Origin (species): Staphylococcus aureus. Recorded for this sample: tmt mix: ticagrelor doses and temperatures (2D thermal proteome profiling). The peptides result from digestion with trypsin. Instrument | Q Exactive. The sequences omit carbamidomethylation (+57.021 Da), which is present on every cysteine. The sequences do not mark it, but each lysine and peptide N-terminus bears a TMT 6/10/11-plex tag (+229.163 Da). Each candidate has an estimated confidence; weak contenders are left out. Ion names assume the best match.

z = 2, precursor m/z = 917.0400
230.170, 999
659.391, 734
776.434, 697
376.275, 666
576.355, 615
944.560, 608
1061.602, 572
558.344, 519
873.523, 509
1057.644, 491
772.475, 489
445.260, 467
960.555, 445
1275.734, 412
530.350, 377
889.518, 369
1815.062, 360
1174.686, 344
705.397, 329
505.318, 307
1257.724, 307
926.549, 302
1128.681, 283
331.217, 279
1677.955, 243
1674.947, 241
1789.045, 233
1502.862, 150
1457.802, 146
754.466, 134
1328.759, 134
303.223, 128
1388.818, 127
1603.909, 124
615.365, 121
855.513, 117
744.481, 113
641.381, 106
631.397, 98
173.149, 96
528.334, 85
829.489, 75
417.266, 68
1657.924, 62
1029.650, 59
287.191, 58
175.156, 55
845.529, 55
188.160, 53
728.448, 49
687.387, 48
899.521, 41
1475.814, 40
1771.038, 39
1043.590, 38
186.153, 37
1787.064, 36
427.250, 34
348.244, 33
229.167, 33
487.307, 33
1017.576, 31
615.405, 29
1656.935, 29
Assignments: 230.170 = tag ion; 303.223 = a(1)+; 331.217 = b(1)+; 376.275 = y(1)+; 417.266 = a(2)+; 427.250 = b(2)-H2O+; 445.260 = b(2)+; 487.307 = y(2)-H2O+; 505.318 = y(2)+; 530.350 = a(3)+; 558.344 = b(3)+; 576.355 = y(3)+; 631.397 = a(4)+; 641.381 = b(4)-H2O+; 659.391 = b(4)+; 687.387 = y(4)-H2O+; 705.397 = y(4)+; 744.481 = a(5)+; 754.466 = b(5)-H2O+; 772.475 = b(5)+; 776.434 = y(5)+; 845.529 = a(6)+; 855.513 = b(6)-H2O+; 873.523 = b(6)+; 889.518 = y(6)+; 926.549 = b(7)-H2O+; 944.560 = b(7)+; 960.555 = y(7)+; 1029.650 = a(8)+; 1043.590 = y(8)-H2O+; 1057.644 = b(8)+; 1061.602 = y(8)+; 1128.681 = b(9)+; 1174.686 = y(9)+; 1257.724 = b(10)+; 1275.734 = y(10)+; 1328.759 = b(11)+; 1388.818 = y(11)+; 1457.802 = b(12)+; 1502.862 = y(12)+
Sequence: TNLTLTAIAEAEK
Probability: 0.99
Modifications: only the fixed ones; Chemical formula: C75[13C]8H143N17[15N]2O26; Precursor mass error: -0.3 ppm; Share of listed intensity explained: 85%; Bonds covered: 12 of 12; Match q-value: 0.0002; From protein: Trigger factor (tig, P66934); Residues: 359-371; Protein's organism: Staphylococcus aureus; Order not fixed by the main ion series: none